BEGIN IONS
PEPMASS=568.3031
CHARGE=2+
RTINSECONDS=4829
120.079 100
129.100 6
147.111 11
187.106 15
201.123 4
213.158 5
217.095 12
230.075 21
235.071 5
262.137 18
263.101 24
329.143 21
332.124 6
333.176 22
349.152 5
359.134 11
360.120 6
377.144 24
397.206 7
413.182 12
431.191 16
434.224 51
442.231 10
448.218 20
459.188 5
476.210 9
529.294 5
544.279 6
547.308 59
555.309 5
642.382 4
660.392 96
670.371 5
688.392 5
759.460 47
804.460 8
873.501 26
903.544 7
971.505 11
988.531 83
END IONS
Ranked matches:
1. FN[Deamidated]NVLLTADK (confidence 99%)
Modified residues: deamidation on N2
Chemical formula: C51H82N12O17
Theoretical neutral mass: 1134.5921 Da
Bonds covered: 9 of 9
Explained peaks:
  147.111 y_1
  262.137 y_2
  333.176 y_3
  434.224 y_4
  547.308 y_5
  660.392 y_6
  759.460 y_7
  873.501 y_8
  988.531 y_9
  263.101 b_2
  377.144 b_3
  476.210 b_4
  529.294 y_5-H2O
  642.382 y_6-H2O
  971.505 y_9-NH3
  359.134 b_3-H2O
  360.120 b_3-NH3
  459.188 b_4-NH3
  349.152 a_3
  448.218 a_4
  213.158 internal VL
  230.075 internal N[Deamidated]N
  329.143 internal N[Deamidated]NV
  442.231 internal N[Deamidated]NVL
  120.079 Imm-F

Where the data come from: Conditions of this sample: organism: Saccharomyces cerevisiae. Enzyme used for proteolysis: trypsin. Acquired with HCD fragmentation.